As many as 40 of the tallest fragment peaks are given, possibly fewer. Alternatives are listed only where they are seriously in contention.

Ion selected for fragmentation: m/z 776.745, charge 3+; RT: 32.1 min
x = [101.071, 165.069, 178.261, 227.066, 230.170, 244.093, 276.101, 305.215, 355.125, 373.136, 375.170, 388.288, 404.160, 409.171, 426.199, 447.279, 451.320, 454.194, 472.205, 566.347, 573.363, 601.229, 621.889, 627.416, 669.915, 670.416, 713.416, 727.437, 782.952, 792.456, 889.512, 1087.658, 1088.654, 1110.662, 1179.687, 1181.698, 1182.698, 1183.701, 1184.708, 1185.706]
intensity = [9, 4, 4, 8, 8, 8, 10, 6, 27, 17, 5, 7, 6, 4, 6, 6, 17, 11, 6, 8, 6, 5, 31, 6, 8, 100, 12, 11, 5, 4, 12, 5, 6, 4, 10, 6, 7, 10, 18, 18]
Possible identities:
* EDQVM(+15.99)QQNPPK(+304.21)FDK(+304.21): firm, 99%
Modified residues: oxidation on M5, a TMTpro tag on K11 and a TMTpro tag on K14; Molecular formula: C89[13C]14H164N22[15N]4O32S; Theoretical neutral mass: 2327.2077 Da; Cleavages seen: 9 of 13
What each peak is:
* 101.071 = Imm-Q
* 227.066 = b2-H2O
* 244.093 = int. DQ
* 276.101 = int. M(+15.99)Q
* 305.215 = cleaved tag
* 355.125 = b3-H2O
* 373.136 = b3
* 375.170 = int. QVM(+15.99)
* 404.160 = int. M(+15.99)QQ
* 451.320 = y1
* 454.194 = b4-H2O
* 472.205 = b4
* 566.347 = y2
* 573.363 = y4²⁺
* 601.229 = b5-H2O
* 621.889 = y5²⁺
* 627.416 = int. PPK(+304.21)
* 670.416 = y6²⁺
* 713.416 = y3
* 727.437 = y7²⁺
* 782.952 = y8-NH3²⁺
* 792.456 = int. PK(+304.21)FD
* 889.512 = int. PPK(+304.21)FD

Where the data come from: The sample is from Mus musculus. The protease here was trypsin. For these measurements the instrument was Orbitrap Fusion Lumos and fragmentation was done by HCD.